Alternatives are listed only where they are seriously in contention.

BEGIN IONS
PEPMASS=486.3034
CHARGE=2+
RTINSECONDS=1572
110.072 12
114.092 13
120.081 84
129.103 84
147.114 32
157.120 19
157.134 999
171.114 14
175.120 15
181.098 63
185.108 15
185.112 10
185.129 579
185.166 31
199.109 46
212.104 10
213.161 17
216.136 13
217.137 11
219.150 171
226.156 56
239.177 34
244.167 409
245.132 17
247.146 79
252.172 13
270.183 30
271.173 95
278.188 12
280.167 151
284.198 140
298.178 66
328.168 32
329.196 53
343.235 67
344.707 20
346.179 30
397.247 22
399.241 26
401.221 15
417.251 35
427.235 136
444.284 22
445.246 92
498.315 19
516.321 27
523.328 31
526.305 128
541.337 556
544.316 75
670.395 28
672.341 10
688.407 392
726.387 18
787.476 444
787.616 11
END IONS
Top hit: AIVFPTVPK (0.99)
Formula: C48H78N10O11 | Calculated mass: 970.5852 Da | Mass error: +7.3 ppm | Matched intensity: 86% | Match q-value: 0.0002 | Protein match: 8-amino-7-oxononanoate synthase (DEACI_1361, A0A8S0W2I6) | Organism: Acididesulfobacillus acetoxydans
Matched peaks:
Imm-F 120.081
y1-18 129.103
y1 147.114
a2 157.134
int. PT-28 171.114
int. PT-18 181.098
b2 185.129
int. IV-28 185.166
int. PT 199.109
int. IV 213.161
int. FP-28 217.137
int. VF-28 219.150
y2-18 226.156
y2 244.167
int. FP 245.132
int. VF 247.146
y5^2 271.173
int. PTV-18 280.167
b3 284.198
int. PTV 298.178
int. FPT-18 328.168
y3 343.235
y6^2 344.707
int. FPT 346.179
y4 444.284
int. VFPT 445.246
y5-18 523.328
y5 541.337
y6-18 670.395
y6 688.407
y7 787.476

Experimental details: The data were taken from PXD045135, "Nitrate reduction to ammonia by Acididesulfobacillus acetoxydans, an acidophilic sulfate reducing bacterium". Sample: Acididesulfobacillus acetoxydans. Experimental condition: strain: DSM 29876; material: cells; medium: anoxic basal medium with glycerol and yeast extract; time: mid-exponential phase; treatment: sulfate as electron acceptor (20 mM sulfate). The protein sample was treated with trypsin for digestion. The mass spectrometer used was Orbitrap Exploris 480, with HCD as the fragmentation method.